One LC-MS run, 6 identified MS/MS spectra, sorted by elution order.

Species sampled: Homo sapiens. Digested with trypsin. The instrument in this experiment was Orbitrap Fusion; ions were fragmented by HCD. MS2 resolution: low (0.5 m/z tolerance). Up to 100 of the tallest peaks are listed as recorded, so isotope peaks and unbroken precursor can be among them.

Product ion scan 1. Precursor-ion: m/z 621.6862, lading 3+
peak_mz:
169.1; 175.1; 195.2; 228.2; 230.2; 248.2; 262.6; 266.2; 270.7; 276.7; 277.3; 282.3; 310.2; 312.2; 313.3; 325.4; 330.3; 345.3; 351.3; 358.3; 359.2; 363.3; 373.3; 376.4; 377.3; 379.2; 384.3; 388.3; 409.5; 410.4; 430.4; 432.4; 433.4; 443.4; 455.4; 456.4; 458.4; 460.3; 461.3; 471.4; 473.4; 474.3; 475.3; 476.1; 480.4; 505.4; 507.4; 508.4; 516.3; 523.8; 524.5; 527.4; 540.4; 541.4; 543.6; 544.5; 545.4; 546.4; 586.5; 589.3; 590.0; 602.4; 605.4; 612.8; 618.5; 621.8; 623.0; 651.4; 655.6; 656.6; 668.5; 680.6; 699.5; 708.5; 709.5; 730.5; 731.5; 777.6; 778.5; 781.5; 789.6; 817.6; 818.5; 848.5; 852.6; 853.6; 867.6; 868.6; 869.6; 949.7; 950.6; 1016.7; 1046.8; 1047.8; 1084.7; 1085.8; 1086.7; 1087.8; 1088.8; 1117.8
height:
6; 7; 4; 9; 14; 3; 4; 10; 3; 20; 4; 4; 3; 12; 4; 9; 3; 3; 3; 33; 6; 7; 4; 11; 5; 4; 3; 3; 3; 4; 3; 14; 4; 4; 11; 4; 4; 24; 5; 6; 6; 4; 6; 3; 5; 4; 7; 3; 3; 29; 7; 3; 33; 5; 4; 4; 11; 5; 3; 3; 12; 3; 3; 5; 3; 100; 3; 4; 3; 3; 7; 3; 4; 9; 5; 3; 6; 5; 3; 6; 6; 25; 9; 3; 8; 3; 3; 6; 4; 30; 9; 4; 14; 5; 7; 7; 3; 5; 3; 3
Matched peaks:
ion	m/z
y1	175.1
b1	358.3
b1 M+1	359.2
y4	443.4
b2	455.4
b2 M+1	456.4
y9^2	475.3
y10^2	523.8
y5	540.4
y5 M+1	541.4
y6-NH3	651.4
y13^2	656.6
y6	668.5
y7	781.5
b6	817.6
b6 M+1	818.5
y8	852.6
y8 M+1	853.6
y9	949.7
y9 M+1	950.6
y10	1046.8
y10 M+1	1047.8
Best hit: [TMT6plex]-QPPPPAPPALQPPNGR
Match confidence: 99%
Formula: C82[13C]4H136N23[15N]O22 | From protein: Zinc finger and BTB domain-containing protein 10 (ZBTB10, Q96DT7) | Order not shown by the fragments: P4-A6, P13-G15

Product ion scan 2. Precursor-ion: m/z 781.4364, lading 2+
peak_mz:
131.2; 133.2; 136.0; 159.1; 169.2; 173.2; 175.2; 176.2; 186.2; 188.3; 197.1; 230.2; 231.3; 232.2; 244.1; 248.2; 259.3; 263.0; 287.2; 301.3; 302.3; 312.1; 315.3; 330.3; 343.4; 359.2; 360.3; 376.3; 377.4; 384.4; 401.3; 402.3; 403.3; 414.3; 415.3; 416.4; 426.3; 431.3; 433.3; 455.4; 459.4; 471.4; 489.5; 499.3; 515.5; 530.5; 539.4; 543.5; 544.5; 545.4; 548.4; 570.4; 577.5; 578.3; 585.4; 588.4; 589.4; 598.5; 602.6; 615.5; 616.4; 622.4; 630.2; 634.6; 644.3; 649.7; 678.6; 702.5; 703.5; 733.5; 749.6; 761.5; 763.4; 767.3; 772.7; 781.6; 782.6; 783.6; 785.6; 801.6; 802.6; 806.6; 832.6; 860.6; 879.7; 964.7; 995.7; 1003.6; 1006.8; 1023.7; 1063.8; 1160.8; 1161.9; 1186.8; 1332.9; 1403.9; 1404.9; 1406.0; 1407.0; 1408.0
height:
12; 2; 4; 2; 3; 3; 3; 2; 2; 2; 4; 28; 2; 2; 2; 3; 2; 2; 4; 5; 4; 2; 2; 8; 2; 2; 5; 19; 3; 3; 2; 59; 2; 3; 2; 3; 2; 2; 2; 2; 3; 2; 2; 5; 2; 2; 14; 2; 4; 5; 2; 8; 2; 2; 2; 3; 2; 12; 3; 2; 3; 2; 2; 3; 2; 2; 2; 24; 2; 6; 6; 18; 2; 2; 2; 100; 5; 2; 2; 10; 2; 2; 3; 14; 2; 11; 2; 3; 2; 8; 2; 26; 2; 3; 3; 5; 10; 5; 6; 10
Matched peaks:
ion	m/z
a1	259.3
b1	287.2
y1	376.3
y1 M+1	377.4
b2-H2O	384.4
b2	402.3
b2 M+1	403.3
a3	471.4
y2	539.4
a4	570.4
b4	598.5
y3	702.5
y3 M+1	703.5
a5	733.5
b5	761.5
y4	801.6
y4 M+1	802.6
a6	832.6
b6	860.6
y5	964.7
a7	995.7
b7	1023.7
y6	1063.8
y7	1160.8
y7 M+1	1161.9
b8	1186.8
Best hit: [TMT6plex]-GDPVYVYYK[TMT6plex]
Match confidence: 99%
Formula: C70[13C]8H114N12[15N]2O19 | From protein: Transport and Golgi organization protein 1 homolog (MIA3, Q5JRA6) | Order not shown by the fragments: none

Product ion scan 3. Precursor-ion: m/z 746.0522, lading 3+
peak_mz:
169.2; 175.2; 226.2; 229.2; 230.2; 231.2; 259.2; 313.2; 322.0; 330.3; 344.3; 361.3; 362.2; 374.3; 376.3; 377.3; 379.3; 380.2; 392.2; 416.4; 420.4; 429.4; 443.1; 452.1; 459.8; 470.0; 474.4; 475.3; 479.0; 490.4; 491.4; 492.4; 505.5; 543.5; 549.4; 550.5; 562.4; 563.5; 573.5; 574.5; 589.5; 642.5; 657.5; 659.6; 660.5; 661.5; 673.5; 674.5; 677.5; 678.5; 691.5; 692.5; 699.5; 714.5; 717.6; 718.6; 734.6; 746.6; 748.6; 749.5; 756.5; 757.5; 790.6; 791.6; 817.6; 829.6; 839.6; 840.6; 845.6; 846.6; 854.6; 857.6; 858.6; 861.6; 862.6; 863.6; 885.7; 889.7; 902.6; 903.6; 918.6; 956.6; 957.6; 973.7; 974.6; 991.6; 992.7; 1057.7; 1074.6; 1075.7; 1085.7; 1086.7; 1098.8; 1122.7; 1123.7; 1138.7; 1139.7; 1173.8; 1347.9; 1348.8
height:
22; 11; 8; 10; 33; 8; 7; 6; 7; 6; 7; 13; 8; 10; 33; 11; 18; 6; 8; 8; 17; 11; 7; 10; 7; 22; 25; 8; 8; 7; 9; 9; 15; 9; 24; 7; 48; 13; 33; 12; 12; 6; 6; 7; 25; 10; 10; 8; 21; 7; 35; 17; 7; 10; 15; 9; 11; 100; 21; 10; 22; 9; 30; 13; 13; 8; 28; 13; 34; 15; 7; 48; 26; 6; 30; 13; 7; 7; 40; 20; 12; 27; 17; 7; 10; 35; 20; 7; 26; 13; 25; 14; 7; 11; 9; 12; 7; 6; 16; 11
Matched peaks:
ion	m/z
y1	175.2
b1 or y3-H2O	361.3
y3	379.3
y3 M+1	380.2
b2	474.4
b2 M+1	475.3
y4	492.4
y5	549.4
y5 M+1	550.5
b3	573.5
b3 M+1	574.5
b4-H2O	642.5
b4	660.5
b4 M+1	661.5
y6	677.5
y6 M+1	678.5
b5-H2O	699.5
b5	717.6
b5 M+1	718.6
y7	748.6
y7 M+1	749.5
a6	817.6
b6	845.6
b6 M+1	846.6
y8	862.6
y8 M+1	863.6
b7	902.6
b7 M+1	903.6
y9-NH3	974.6
y9	991.6
y9 M+1	992.7
b9	1098.8
y10	1138.7
y10 M+1	1139.7
Best hit: [TMT6plex]-MLVSGQGPVM[Oxidation]ENAQGLGFR
Match confidence: 99%
Formula: C93[13C]4H159N26[15N]O29S2 | From protein: Haloacid dehalogenase-like hydrolase domain-containing 5 (HDHD5, Q9BXW7) | Order not shown by the fragments: M1-L2, P8-V9, G17-F18

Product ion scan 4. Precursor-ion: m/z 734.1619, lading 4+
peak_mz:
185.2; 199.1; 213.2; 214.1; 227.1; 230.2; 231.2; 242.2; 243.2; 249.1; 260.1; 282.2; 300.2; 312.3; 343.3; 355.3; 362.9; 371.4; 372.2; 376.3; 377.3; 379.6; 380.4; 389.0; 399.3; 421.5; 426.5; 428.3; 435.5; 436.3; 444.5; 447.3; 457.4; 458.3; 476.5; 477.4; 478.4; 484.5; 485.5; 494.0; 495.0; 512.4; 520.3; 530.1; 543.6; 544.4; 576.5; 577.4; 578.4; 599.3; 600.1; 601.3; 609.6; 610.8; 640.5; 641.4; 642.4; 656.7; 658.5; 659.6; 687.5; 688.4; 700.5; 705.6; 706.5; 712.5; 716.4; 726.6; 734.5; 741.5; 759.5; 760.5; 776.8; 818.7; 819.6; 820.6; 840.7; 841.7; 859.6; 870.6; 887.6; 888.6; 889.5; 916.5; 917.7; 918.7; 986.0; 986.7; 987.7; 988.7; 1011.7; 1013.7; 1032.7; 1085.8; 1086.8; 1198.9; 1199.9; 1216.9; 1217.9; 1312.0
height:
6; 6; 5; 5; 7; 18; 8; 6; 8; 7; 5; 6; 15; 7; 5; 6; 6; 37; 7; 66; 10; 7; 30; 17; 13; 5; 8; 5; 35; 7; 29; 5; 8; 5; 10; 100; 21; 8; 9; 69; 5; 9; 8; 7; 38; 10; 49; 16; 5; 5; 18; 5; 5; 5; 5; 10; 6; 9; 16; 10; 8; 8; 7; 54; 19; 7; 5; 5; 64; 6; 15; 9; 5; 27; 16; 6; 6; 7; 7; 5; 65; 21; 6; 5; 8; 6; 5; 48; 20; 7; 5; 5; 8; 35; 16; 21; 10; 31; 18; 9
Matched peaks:
ion	m/z
y1	376.3
y1 M+1	377.3
b5^2	380.4
b6^2	444.5
b2	457.4
y2	477.4
y2 M+1	478.4
b7^2	494.0
b8^2	543.6
y3	576.5
y3 M+1	577.4
b4-H2O	640.5
b4-NH3	641.4
b10^2	656.7
b4	658.5
y4-H2O	687.5
y4	705.6
y4 M+1	706.5
b12-H2O^2	726.6
b5-H2O	741.5
b5	759.5
b5 M+1	760.5
y5	818.7
y5 M+1	819.6
b6-NH3	870.6
b6	887.6
b6 M+1	888.6
y6	917.7
y6 M+1	918.7
b7	986.7
b7 M+1	987.7
y7	1032.7
b8	1085.8
b8 M+1	1086.8
b9	1198.9
b9 M+1	1199.9
y9	1216.9
y9 M+1	1217.9
b10	1312.0
Best hit: [TMT6plex]-LNSNTQVVLLSATM[Oxidation]PSDVLEVTK[TMT6plex]
Match confidence: 99%
Formula: C122[13C]8H223N29[15N]2O42S | From protein: Eukaryotic initiation factor 4A-I (EIF4A1, P60842) | Order not shown by the fragments: L1-N2, S3-N4, S11-M14, P15-S16

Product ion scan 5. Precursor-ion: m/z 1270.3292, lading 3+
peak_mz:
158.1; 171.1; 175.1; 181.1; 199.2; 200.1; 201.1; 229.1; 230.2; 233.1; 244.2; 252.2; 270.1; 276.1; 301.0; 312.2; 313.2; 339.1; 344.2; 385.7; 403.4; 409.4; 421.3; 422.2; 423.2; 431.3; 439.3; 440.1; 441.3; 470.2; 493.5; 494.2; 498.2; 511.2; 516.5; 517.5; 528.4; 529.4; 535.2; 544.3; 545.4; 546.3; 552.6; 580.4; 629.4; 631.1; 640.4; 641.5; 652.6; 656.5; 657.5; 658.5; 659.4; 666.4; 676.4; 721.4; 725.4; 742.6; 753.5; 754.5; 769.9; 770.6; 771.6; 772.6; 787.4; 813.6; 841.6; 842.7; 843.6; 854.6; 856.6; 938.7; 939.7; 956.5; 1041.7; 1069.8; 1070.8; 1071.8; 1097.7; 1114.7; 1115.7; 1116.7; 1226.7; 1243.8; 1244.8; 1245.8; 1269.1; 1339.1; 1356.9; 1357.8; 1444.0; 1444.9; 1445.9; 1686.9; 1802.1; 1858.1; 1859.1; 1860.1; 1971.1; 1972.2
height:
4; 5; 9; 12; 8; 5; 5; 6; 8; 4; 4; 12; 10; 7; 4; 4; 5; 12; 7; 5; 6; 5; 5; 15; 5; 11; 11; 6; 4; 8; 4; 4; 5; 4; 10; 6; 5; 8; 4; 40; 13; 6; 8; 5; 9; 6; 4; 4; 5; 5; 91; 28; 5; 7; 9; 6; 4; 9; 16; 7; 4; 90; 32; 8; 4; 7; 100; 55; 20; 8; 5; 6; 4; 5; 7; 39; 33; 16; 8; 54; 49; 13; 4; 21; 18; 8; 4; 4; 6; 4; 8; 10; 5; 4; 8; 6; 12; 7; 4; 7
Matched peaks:
ion	m/z
y1-NH3	158.1
y1	175.1
y2	276.1
b1	344.2
a2	403.4
b2	431.3
y3	439.3
b7^2	470.2
a3	516.5
b3	544.3
b3 M+1	545.4
y4	552.6
a4	629.4
b4-NH3	640.4
b4	657.5
b4 M+1	658.5
y5	666.4
a5	742.6
y6	753.5
y6 M+1	754.5
b5	770.6
b5 M+1	771.6
a6	813.6
b6	841.6
b6 M+1	842.7
y7	854.6
b7	938.7
b7 M+1	939.7
a8	1041.7
b8	1069.8
b8 M+1	1070.8
y9-NH3 or y19-H2O^2	1097.7
y9	1114.7
y10-NH3	1226.7
y10	1243.8
y10 M+1	1244.8
y11	1356.9
y11 M+1	1357.8
y12	1444.0
y14	1686.9
y16	1858.1
y17	1971.1
Best hit: [TMT6plex]-NSLLIAPMPTASTAQILGNNESIEPYTSNIYTR
Match confidence: 99%
Formula: C164[13C]4H271N42[15N]O55S | From protein: Ribonucleoside-diphosphate reductase large subunit (RRM1, P23921) | Order not shown by the fragments: P9-I16, G18-N19, N20-E21, P25-Y26

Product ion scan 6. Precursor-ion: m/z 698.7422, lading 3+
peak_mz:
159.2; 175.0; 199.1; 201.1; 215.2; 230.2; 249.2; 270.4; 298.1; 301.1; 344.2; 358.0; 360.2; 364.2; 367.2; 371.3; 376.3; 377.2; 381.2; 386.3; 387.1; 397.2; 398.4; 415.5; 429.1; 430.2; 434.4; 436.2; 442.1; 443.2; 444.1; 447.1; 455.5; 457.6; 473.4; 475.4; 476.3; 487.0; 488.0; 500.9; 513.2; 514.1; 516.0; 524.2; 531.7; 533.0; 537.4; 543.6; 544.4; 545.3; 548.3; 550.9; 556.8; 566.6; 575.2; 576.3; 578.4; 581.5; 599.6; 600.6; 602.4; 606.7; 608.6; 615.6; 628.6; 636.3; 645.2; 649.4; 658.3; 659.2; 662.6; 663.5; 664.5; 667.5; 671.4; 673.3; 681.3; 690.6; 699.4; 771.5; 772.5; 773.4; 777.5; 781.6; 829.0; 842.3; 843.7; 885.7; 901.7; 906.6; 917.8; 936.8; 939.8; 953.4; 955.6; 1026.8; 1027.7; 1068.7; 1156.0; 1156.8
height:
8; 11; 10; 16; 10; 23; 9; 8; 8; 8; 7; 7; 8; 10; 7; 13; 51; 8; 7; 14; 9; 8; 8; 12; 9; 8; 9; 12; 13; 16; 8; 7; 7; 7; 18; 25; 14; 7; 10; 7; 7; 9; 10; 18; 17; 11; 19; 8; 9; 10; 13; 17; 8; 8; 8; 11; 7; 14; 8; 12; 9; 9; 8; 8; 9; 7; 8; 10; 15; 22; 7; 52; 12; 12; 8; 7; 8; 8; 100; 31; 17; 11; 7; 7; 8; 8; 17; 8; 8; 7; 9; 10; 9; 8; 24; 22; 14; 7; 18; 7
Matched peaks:
ion	m/z
y1	376.3
y1 M+1	377.2
y2	475.4
b8^2	514.1
b9^2	578.4
y10^2	662.6
y4	663.5
y4 M+1	664.5
b5	771.5
b5 M+1	772.5
b7	955.6
b8	1026.8
b8 M+1	1027.7
y7	1068.7
Best hit: [TMT6plex]-AEIDILAAEYISTVK[TMT6plex]
Match confidence: 99%
Formula: C90[13C]8H162N18[15N]2O29 | From protein: Inhibitor of growth protein 5 (ING5, Q8WYH8) | Order not shown by the fragments: A1-I5, L6-A7, Y10-I11, S12-T13